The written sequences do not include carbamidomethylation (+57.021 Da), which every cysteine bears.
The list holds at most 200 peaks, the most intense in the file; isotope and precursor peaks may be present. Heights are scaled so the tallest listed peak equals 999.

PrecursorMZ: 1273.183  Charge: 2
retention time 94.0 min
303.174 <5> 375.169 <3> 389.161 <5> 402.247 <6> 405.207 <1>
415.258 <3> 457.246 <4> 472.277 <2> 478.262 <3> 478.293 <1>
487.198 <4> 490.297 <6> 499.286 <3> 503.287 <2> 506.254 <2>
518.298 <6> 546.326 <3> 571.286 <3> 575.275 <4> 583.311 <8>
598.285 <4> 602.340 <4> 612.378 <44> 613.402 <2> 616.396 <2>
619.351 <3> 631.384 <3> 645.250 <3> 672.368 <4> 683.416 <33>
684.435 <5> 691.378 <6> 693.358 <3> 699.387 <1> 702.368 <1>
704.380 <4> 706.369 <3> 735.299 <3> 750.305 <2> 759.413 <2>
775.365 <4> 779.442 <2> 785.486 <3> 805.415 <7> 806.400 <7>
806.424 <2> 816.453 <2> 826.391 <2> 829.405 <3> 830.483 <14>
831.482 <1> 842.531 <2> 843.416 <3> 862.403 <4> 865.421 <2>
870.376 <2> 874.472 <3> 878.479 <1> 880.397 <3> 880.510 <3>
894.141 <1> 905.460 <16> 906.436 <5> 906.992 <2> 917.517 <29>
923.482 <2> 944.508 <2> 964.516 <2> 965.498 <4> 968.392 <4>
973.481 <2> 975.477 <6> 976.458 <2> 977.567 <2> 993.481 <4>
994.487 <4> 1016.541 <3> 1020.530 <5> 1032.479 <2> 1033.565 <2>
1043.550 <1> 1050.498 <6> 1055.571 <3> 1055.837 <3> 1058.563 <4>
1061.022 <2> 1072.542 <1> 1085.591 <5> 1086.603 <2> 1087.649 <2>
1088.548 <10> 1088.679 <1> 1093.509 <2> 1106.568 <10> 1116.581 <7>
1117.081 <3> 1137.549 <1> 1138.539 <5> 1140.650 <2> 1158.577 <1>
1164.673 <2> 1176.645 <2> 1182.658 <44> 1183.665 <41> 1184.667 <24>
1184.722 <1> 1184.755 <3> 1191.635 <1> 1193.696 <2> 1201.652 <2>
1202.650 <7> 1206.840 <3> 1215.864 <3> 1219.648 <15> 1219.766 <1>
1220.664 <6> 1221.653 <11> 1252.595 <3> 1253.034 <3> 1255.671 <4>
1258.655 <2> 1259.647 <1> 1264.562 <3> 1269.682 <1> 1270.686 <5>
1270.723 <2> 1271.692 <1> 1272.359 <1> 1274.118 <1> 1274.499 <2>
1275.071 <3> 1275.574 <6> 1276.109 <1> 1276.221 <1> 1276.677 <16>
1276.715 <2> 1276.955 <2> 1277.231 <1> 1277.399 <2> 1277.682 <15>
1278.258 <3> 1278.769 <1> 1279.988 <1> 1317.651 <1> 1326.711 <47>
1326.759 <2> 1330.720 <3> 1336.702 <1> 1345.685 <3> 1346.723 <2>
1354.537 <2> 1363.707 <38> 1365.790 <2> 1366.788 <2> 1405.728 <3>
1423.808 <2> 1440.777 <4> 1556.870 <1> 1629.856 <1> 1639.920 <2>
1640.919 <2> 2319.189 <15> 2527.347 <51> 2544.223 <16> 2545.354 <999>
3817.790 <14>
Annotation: 2545.354 -> parent, 1326.711 -> y13, 612.378 -> y5, 1182.658 -> y11, 1183.665 -> y11 iso1, 1363.707 -> b14, 683.416 -> y6, 917.517 -> y8, 1184.667 -> y11 iso2, 1276.677 -> b13, 1219.648 -> b12, 2319.189 -> y23, 830.483 -> y7, 1106.568 -> b11, 1088.548 -> b11-18, 1116.581 -> y22(2+), 975.477 -> b10-18, 490.297 -> a5, 402.247 -> y3, 518.298 -> b5, 303.174 -> y2, 672.368 -> b7-18, 994.487 -> b10 iso1, 993.481 -> b10, 1345.685 -> b14-18, 1117.081 -> y22(2+) iso1, 571.286 -> int. PPASFA, 1201.652 -> b12-18, 1640.919 -> y16 iso1, 1639.920 -> y16, 1258.655 -> b13-18, 1269.682 -> y12, 831.482 -> y7 iso1
Peptide call: LLSGFTADTSLLGSPPASFAPLVQR
Est. probability: 90%
Other contenders: none close
PTMs: none
Elemental formula: C116H185N29O35
Intensity explained: 76%
Neutral mass: 2544.351 Da
Order not shown by the fragments: G4-F5, T6-T9, P15-A17, P21-L22, Q24-R25

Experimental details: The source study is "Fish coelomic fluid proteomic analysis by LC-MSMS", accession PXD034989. Peptides were generated by digestion with trypsin. The mass spectrometer used for acquisition was timsTOF Pro.